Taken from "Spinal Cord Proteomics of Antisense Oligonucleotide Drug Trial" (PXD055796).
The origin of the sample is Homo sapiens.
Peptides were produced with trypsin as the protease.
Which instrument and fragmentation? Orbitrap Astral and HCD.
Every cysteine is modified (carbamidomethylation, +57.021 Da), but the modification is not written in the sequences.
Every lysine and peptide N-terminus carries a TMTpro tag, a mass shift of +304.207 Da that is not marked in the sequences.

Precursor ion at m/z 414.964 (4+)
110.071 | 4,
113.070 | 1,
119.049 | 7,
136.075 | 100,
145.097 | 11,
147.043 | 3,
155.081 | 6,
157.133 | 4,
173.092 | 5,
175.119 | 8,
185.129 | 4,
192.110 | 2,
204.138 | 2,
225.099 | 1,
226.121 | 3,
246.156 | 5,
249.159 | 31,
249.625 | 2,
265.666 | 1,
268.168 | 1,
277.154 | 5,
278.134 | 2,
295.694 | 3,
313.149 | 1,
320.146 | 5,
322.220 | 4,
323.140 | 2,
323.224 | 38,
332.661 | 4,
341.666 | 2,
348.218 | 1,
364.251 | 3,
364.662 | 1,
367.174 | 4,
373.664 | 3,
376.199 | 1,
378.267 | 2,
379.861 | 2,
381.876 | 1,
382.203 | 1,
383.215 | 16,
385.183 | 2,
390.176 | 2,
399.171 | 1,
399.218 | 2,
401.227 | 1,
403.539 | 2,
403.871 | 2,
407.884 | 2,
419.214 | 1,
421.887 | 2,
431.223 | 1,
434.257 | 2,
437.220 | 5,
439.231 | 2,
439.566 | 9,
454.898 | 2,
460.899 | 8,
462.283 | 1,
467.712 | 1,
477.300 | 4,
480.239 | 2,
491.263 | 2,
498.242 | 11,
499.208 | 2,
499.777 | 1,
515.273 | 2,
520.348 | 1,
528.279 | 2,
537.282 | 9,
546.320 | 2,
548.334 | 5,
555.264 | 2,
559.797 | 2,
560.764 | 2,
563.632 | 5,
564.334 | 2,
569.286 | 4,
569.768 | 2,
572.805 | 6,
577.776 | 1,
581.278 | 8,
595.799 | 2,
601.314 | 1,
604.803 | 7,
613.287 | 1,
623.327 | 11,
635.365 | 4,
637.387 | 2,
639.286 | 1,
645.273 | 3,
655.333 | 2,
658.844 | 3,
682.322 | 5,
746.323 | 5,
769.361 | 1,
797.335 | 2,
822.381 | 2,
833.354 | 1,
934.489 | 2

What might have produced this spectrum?
- YLATASTM[Oxidation]DHAR | almost certain, 99%

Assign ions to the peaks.
175.119 (y(1)), 246.156 (y(2)), 383.215 (y(3)), 192.110 (y(3)^2), 498.242 (y(4)), 249.625 (y(4)^2), 645.273 (y(5)), 323.140 (y(5)^2), 746.323 (y(6)), 373.664 (y(6)^2), 833.354 (y(7)), 581.278 (y(5)-CH4SO), 682.322 (y(6)-CH4SO), 341.666 (y(6)-CH4SO^2), 364.662 (y(6)-H2O^2), 769.361 (y(7)-CH4SO), 110.071 (immonium H), 136.075 (immonium Y)

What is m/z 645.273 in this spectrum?
m/z 645.273 corresponds to y(5), i.e. the last 5 residues (MDHAR), charge 1+.